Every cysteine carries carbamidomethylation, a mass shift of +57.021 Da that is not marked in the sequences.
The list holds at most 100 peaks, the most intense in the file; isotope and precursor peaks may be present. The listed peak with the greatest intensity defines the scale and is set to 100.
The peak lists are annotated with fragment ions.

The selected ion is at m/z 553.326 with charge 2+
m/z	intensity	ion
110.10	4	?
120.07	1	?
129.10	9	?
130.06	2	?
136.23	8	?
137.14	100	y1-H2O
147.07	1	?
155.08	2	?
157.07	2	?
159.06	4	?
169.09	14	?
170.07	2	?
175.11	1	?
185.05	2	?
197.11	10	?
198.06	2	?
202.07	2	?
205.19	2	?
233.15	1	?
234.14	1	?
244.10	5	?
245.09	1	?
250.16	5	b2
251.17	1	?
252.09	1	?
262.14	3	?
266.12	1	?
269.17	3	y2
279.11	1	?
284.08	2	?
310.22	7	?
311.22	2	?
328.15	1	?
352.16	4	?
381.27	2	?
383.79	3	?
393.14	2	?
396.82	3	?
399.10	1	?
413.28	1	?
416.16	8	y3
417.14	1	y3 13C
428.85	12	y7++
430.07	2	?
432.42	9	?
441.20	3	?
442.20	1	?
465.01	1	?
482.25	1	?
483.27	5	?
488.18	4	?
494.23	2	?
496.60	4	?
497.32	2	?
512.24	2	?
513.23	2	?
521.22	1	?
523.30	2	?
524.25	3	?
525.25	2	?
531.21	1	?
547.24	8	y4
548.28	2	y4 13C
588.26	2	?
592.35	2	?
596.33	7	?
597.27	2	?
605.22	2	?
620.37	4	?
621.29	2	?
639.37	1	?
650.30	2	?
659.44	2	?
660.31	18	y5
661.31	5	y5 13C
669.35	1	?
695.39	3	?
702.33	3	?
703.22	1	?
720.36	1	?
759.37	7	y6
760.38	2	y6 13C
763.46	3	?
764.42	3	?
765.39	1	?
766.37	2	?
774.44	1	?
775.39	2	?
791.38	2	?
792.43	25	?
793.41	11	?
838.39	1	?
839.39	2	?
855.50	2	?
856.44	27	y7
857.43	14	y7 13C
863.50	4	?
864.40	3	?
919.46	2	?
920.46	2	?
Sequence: IK[+8.0142]PVLMM[+15.9949]NK[+8.0142], probability 95%
Mods: a heavy SILAC label on K2, oxidation on M7 and a heavy SILAC label on K9
Calculated mass: 1104.6370 Da
Share of listed intensity explained: 45%
Cleavages seen: 6 of 8
Species: Homo sapiens
Observed mass: 1104.637 Da
Order not shown by the fragments: I1-K2, N8-K9

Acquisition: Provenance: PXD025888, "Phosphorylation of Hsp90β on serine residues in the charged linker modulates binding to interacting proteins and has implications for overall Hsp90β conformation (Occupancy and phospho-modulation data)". This sample is of Homo sapiens origin. The data come from Orbitrap Fusion. Fragment masses are of low resolution, good to about 0.5 m/z.